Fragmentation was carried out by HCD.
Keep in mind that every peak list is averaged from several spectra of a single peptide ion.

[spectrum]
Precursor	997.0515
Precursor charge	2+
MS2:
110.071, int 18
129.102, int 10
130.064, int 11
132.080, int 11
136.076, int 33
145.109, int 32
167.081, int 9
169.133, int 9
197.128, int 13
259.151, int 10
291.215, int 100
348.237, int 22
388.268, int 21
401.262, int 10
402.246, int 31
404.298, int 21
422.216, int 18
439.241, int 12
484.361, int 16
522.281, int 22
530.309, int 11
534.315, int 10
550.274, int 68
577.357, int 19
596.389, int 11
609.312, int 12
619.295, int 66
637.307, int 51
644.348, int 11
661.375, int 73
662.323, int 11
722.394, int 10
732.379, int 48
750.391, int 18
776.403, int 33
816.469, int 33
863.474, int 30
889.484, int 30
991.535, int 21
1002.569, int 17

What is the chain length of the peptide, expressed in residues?
It contains 14 residues.

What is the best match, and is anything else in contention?
1. (itraq4)-NYQSILQIIDNQQK(itraq4)	0.99

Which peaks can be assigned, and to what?
136.08: Y immonium
145.11: whole tag
259.15: b1
291.22: y1
401.26: y2-H2O
402.25: y2-NH3
422.22: b2
522.28: a3
530.31: y3-NH3
550.27: b3
609.31: a4
619.30: b4-H2O
637.31: b4
644.35: y4-NH3
661.38: y4
722.39: a5
732.38: b5-H2O
750.39: b5
776.40: y5
863.47: b6
889.48: y6
991.54: b7
1002.57: y7

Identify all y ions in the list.
y1, y4, y5, y6 and y7.